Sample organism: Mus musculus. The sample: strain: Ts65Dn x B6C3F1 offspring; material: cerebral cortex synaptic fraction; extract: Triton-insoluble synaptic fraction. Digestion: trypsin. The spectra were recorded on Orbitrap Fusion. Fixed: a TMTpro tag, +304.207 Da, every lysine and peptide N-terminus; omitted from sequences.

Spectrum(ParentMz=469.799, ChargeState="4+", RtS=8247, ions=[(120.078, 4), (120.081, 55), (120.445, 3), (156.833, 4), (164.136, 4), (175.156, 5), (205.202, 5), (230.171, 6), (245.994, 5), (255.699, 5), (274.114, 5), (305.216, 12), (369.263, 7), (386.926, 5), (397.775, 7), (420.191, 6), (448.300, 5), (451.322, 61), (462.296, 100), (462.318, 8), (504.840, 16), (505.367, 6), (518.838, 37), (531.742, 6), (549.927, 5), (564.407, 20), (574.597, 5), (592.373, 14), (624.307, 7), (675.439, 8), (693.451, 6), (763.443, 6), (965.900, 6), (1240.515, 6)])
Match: KGEIFELK
Match probability: 99%
Other contenders: -
Elemental formula: C69[13C]21H149N13[15N]6O22
Calculated monoisotopic mass: 1875.1651 Da
Matched intensity: 72%
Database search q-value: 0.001
Fragment ions: 120.081: immonium F, 305.216: cleaved tag, 369.263: b1^2, 397.775: b2^2, 451.322: y1, 462.296: b3^2, 518.838: b4^2, 564.407: y2, 592.373: b5^2, 675.439: y3-18, 693.451: y3